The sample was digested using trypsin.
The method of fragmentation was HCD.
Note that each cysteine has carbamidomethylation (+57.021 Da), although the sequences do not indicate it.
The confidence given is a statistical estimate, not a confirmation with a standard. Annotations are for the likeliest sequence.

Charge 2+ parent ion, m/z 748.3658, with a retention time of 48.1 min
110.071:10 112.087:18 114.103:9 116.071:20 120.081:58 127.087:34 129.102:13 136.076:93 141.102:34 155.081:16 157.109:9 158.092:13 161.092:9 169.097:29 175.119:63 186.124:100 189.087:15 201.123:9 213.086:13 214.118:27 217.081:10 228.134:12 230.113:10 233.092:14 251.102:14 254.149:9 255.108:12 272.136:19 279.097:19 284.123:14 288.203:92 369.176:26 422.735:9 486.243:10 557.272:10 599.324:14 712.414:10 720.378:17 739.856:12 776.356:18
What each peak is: 175.119 = y1 | 720.378 = y6 | 272.136 = b2 | 776.356 = b6 | 157.109 = y1-H2O | 158.092 = y1-NH3 | 255.108 = b2-NH3 | 739.856 = p-NH3++ | 112.087 = imm R-NH3 | 120.081 = imm F
Matches:
#1 RDFLEDAFNVNR 0.90
PTMs: none
Formula: C65H98N20O21
Calculated monoisotopic mass: 1494.7215 Da
Mass error: -3.0 ppm
Share of listed intensity explained: 25%
Bonds covered: 3 of 11
Neutral mass: 1494.717 Da